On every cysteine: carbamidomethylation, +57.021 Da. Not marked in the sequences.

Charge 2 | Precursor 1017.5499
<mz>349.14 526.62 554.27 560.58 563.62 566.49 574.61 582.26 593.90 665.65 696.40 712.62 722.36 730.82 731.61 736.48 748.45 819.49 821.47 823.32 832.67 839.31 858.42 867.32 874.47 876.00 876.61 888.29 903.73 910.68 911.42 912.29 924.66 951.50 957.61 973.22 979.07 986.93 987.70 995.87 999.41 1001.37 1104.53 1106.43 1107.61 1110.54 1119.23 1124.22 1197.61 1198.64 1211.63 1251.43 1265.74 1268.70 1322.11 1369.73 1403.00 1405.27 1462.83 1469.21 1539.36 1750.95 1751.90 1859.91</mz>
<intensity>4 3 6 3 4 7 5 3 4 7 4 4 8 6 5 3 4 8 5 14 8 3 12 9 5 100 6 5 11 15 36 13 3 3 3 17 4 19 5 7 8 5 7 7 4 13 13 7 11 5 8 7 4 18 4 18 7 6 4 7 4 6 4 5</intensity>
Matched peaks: y6 at 722.36 | b9-H2O at 748.45 | b10-H2O at 819.49 | y7 at 823.32 | y18(2+) at 876.00 | y19(2+) at 911.42 | y10 at 1110.54 | y11 at 1197.61 | y11 iso1 at 1198.64 | b14 at 1211.63 | y12 at 1268.70 | y13 or b16 at 1369.73 | y18 at 1750.95 | y18 iso1 at 1751.90 | b20 at 1859.91
First choice: IVAPGGAVTASSLSTGETFLR (very high)
Molecular formula: C89H148N24O30 | Species: Serendipita vermifera | Observed mass: 2033.085 Da | Order not shown by the fragments: I1-V2, P4-T9, S12-S14, G16-L20

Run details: Organism(s): Serendipita vermifera MAFF 305830. Experimental condition: method: 2D LC-MS/MS, LTQ Orbitrap. The proteins had been digested by trypsin. MS2 resolution: low (0.5 m/z tolerance).